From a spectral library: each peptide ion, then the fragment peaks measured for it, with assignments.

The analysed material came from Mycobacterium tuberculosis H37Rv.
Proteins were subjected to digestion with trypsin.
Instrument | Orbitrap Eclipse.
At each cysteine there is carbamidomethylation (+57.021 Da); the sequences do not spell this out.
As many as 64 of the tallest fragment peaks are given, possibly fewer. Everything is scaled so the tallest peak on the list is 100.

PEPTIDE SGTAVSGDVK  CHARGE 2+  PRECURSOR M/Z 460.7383
[110.071,11] | [129.102,56] y1-18 | [130.086,11] y1-17 | [136.076,13] | [143.118,8] | [145.061,11] b2 | [145.097,12] | [147.113,24] y1
[155.081,12] | [165.102,6] | [173.092,15] | [175.119,12] | [181.661,16] | [182.129,25] | [183.113,34] | [183.129,6]
[187.143,10] | [195.601,6] | [200.102,7] | [200.139,16] | [201.087,14] | [208.848,6] | [210.124,11] | [211.107,8]
[212.102,10] | [228.098,23] b3-18 | [228.170,8] y2-18 | [246.109,9] b3 | [246.181,47] y2 | [246.208,7] | [260.088,19] internal SGD | [271.141,21]
[280.177,9] | [294.157,15] y6-17^2 | [298.022,7] | [299.136,24] b4-18 | [306.156,12] | [322.163,7] | [359.157,15] internal VSGD | [379.705,7] y8-18^2
[380.202,8] y8-17^2 | [389.241,8] | [395.198,16] | [397.801,9] | [398.207,7] b5-18 | [408.219,7] y9-18^2 | [418.230,11] y4 | [420.235,21]
[430.271,9] | [433.232,100] | [452.234,20] | [494.266,19] | [505.263,48] y5 | [577.297,16] | [604.332,51] y6 | [605.328,25]
[623.313,13] | [628.342,22] | [629.344,33] | [630.346,38] | [675.370,36] y7 | [694.345,29] | [706.335,22] | [807.385,14]
Assignment confidence: 99%

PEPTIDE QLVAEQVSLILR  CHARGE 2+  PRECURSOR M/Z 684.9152
[120.081,30] | [129.102,12] | [136.076,63] | [143.118,10] | [159.091,22] | [169.133,10] | [175.119,28] y1 | [181.669,10]
[191.118,13] | [196.145,14] | [197.129,23] | [201.087,10] | [201.123,13] | [214.155,30] a2 | [219.114,13] | [224.140,15] b2-18
[235.145,100] | [242.151,28] b2 | [263.140,35] | [274.123,10] | [288.204,11] y2 | [296.199,10] | [318.181,9] | [324.192,21] b3-17
[326.172,11] | [333.193,18] | [341.220,21] b3 | [355.071,9] | [356.072,10] | [360.032,10] | [385.258,13] | [387.204,16]
[395.231,12] b4-17 | [410.208,12] | [430.090,13] | [500.289,12] | [601.406,28] y5 | [642.349,9] | [656.410,31] | [658.357,36]
[659.362,49] | [667.402,9] | [675.911,48] p-18^2 | [700.473,25] y6 | [721.386,58] | [787.398,11] | [788.404,17] | [828.533,41] y7
[829.525,14] | [834.470,23] | [835.452,13] | [885.478,9] | [886.466,18] | [887.477,29] | [888.467,13] | [956.516,14]
[957.564,40] | [958.526,30] | [959.495,13] | [1020.551,14] | [1028.611,78] y9 | [1104.570,16] | [1105.578,48] | [1127.681,69] y10
Assignment confidence: 99%

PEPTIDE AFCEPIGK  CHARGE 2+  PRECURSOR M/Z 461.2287
[110.071,6] | [115.087,9] | [120.081,100] Imm-F | [120.091,3] | [129.102,14] y1-18 | [133.043,7] Imm-C(cam) | [133.061,5] | [136.076,13]
[141.066,3] | [143.118,3] | [147.113,6] y1 | [158.093,4] | [159.076,4] | [165.101,4] | [175.119,18] | [181.656,4]
[183.149,9] | [186.124,5] y2-18 | [187.071,3] | [191.118,55] a2 | [197.129,4] | [199.071,3] | [204.134,22] y2 | [219.112,7] b2
[233.129,4] | [249.124,10] | [262.086,5] internal CE-28 | [268.166,3] internal PIG | [277.118,4] | [278.117,3] | [288.204,5] | [290.080,13] internal CE
[294.154,3] | [301.188,3] | [317.219,5] y3 | [327.203,3] | [328.198,3] | [345.224,5] | [348.162,3] | [352.173,4] y6^2
[387.133,10] internal CEP | [389.249,3] | [396.261,3] y4-18 | [414.271,51] y4 | [416.263,6] | [418.257,3] | [425.711,4] y7^2 | [433.230,10]
[472.222,3] | [500.217,4] internal CEPI | [503.293,33] | [517.311,3] | [525.303,11] y5-18 | [543.312,5] y5 | [574.375,6] | [614.322,5]
[615.313,4] | [632.334,24] | [644.408,4] | [645.408,7] | [664.380,3] | [686.310,3] y6-17 | [703.342,32] y6 | [779.401,19]
Assignment confidence: 99%

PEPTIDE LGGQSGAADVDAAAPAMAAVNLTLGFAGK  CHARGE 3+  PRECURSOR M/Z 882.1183
[113.694,12] | [119.049,70] | [120.081,21] Imm-F | [128.702,12] | [133.065,14] | [136.076,15] | [141.102,30] | [161.096,18]
[169.096,57] | [173.130,17] | [175.112,49] | [181.665,69] | [195.510,15] | [201.124,21] | [217.123,64] | [224.094,18]
[225.912,18] | [233.118,22] | [245.096,18] | [275.172,42] y3 | [300.139,27] internal PAM | [301.877,18] | [335.095,19] | [371.171,25]
[386.872,17] | [422.237,28] y4 | [442.211,27] internal PAMAA | [446.201,19] | [479.265,42] y5 | [514.268,31] | [514.761,25] | [521.747,34]
[571.260,20] | [592.344,25] y6 | [592.790,22] | [593.278,36] | [639.829,21] | [667.280,21] | [671.346,19] | [676.826,30]
[677.332,48] | [693.401,28] y7 | [700.754,20] | [730.902,31] y15^2 | [731.401,37] y15^2+i | [757.359,24] b9 | [807.473,21] | [810.409,26]
[842.417,45] | [842.908,63] | [873.448,24] | [920.518,93] y9 | [971.447,48] b11 | [1019.591,56] y10 | [1020.611,38] | [1027.514,41]
[1090.617,61] y11 | [1113.530,24] b13 | [1161.669,38] y12 | [1184.550,100] b14 | [1292.696,24] y13 | [1310.641,31] | [1460.788,39] y15 | [1761.016,20]
Assignment confidence: 99%